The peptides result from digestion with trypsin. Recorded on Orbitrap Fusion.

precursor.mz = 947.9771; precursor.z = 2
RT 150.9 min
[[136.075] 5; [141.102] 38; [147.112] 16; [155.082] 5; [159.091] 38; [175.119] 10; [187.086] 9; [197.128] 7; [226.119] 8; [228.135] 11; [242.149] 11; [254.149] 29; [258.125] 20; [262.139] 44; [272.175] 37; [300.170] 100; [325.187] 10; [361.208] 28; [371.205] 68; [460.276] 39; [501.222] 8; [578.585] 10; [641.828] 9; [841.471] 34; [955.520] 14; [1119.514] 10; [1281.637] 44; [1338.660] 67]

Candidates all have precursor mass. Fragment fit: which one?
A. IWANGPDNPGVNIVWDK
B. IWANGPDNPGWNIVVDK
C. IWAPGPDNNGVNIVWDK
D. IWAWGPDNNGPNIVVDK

The answer is IWAWGPDNNGPNIVVDK, option D.

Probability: 99%
Fragment assignments:
m/z 147.112: y_1
m/z 155.082: int. GP
m/z 159.091: imm W
m/z 228.135: int. NI
m/z 258.125: int. WA
m/z 262.139: y_2
m/z 272.175: a_2
m/z 300.170: b_2
m/z 325.187: int. PNI
m/z 361.208: y_3
m/z 371.205: b_3
m/z 460.276: y_4
m/z 501.222: int. WAWG
m/z 841.471: y_8
m/z 955.520: y_9
m/z 1281.637: y_12
m/z 1338.660: y_13